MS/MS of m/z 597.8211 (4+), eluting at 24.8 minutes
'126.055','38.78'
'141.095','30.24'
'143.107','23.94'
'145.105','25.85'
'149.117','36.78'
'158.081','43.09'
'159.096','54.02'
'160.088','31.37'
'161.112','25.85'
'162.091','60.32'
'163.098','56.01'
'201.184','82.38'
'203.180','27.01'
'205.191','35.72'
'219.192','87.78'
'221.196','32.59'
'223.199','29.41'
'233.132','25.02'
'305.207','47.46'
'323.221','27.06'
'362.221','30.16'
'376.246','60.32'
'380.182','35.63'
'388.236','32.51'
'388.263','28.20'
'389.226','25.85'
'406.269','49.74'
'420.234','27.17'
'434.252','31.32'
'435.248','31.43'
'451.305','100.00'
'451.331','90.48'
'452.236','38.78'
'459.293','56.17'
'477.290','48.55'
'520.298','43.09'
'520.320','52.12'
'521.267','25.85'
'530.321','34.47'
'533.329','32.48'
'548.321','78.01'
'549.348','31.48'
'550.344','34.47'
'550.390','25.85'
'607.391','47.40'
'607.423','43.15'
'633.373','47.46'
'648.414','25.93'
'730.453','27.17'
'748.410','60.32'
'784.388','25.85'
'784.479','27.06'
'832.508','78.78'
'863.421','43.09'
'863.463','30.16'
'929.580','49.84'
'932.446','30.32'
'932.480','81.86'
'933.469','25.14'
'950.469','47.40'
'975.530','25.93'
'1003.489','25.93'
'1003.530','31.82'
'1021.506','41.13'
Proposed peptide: [iTRAQ8plex]-TNLDDSAM[Oxidation]PPPPPQGVK[iTRAQ8plex]
Probability: 90%
Modifications: an iTRAQ 8-plex tag on the N-terminus, oxidation on M8 and an iTRAQ 8-plex tag on K17; Formula: C90[13C]14H170N26[15N]2O33S; Monoisotopic mass: 2387.2616 Da; Bond coverage: 7 of 16; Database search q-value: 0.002; Source protein: RAD21 cohesin complex component (RAD21, A0ABI7XR14); Location: 461-477; Protein's organism: Felis catus; Precursor neutral mass: 2387.255 Da
Peak labels: 520.298 b2, 550.390 y2, 748.410 b4, 832.508 y5, 929.580 y6, 932.446 b6-H2O, 950.469 b6, 1003.489 b7-H2O, 1021.506 b7

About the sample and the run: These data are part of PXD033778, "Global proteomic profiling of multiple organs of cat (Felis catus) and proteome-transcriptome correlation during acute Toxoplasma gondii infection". The sample under study is from Felis catus. Sample details: time: 7 days post-infection. Digested with trypsin. Source instrument: TripleTOF 5600.